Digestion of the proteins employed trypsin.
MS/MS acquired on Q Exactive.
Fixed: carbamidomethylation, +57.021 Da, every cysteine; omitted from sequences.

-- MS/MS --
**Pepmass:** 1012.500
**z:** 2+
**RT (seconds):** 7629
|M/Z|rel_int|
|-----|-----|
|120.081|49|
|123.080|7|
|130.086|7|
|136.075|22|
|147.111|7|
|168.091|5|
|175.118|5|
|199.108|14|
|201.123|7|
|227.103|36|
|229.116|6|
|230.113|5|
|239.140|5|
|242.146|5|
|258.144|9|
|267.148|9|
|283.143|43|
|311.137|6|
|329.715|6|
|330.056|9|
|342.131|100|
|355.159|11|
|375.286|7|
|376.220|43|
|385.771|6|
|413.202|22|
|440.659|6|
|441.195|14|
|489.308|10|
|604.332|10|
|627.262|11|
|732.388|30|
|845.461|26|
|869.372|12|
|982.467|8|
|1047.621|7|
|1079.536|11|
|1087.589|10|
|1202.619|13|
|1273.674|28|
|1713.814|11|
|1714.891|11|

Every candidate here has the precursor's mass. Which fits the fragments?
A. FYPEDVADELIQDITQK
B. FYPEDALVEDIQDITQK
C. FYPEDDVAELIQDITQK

The answer is FYPEDVADELIQDITQK, option A. Compare the matched b and y ions: 10 for A, 7 for B and 8 for C.

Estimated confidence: confident
Labelled peaks:
immonium F 120.081
y1-NH3 130.086
immonium Y 136.075
y1 147.111
PE-CO internal 199.108
DI-CO internal 201.123
PE internal 227.103
DI internal 229.116
TQ internal 230.113
y2-NH3 258.144
a2 283.143
b2 311.137
PED internal 342.131
y3 376.220
PEDV internal 441.195
y4 489.308
y5 604.332
PEDVAD internal 627.262
y6 732.388
y7 845.461
y9 1087.589
y10 1202.619
y11 1273.674